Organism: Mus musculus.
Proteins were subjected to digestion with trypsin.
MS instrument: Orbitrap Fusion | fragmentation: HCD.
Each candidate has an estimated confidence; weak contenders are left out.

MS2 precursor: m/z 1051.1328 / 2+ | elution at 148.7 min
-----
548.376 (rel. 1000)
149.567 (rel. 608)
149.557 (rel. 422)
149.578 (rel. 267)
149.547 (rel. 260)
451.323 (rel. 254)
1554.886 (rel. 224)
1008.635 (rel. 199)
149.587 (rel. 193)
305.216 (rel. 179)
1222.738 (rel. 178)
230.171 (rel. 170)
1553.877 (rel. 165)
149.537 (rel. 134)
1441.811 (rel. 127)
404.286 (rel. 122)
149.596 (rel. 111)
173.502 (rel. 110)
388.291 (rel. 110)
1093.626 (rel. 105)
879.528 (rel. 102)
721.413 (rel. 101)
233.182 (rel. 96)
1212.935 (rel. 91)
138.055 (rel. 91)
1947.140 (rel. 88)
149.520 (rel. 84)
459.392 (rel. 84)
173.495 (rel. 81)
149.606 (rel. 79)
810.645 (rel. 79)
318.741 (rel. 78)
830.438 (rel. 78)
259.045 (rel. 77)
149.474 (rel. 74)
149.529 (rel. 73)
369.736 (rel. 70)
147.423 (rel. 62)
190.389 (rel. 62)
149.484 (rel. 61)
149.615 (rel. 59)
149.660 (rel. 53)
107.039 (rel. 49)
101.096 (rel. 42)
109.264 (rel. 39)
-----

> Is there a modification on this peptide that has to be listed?
Yes: a TMTpro tag on the N-terminus, a TMTpro tag on K2 and a TMTpro tag on K11.

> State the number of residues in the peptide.
Residues: 11.

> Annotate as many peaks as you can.
451.323 y1 +K(tmtpro), 548.376 y2 +P, 879.528 y5 +MSL, 1093.626 y7 +VD, 404.286 b1 +(tmtpro)-V, 1008.635 b4 +K(tmtpro)GD, 1222.738 b6 +VD, 1553.877 b9 +MSL, 305.216 tag ion, 1554.886 b9 13C

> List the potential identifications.
  (tmtpro)-VK(tmtpro)GDVDMSLPK(tmtpro)	0.98